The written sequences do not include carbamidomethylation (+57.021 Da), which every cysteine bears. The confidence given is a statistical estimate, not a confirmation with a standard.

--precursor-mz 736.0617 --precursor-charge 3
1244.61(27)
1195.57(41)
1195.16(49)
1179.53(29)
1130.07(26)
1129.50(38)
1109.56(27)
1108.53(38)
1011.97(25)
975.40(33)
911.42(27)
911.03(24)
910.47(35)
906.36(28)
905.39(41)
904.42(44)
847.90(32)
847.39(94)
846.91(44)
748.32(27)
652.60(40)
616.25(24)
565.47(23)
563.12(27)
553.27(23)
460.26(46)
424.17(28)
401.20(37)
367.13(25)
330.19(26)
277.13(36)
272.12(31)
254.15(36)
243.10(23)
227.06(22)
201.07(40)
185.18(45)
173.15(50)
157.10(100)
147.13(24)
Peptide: AISLEPESSIAHQNLGVALEK 0.90
Elemental formula: C96H160N26O33
Precursor mass error: -0.4 ppm
Bonds covered: 8 of 20
Taxon: Trichodesmium erythraeum
Neutral mass: 2205.163 Da
Fragment matches: 147.13 (y1+), 157.10 (a2+), 185.18 (b2+), 254.15 (b3-H2O+), 272.12 (b3+), 367.13 (b4-H2O+), 460.26 (y4+), 616.25 (y6+), 847.39 (y16++), 1011.97 (y19++), 1108.53 (y10+), 1109.56 (y10+ iso1), 1179.53 (y11+)

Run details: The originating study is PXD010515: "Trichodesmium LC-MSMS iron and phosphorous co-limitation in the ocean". Taxon: Trichodesmium erythraeum IMS101. Protein cleavage by trypsin. Acquisition was done on Orbitrap Fusion. The fragment scans are low resolution (about ±0.5 m/z).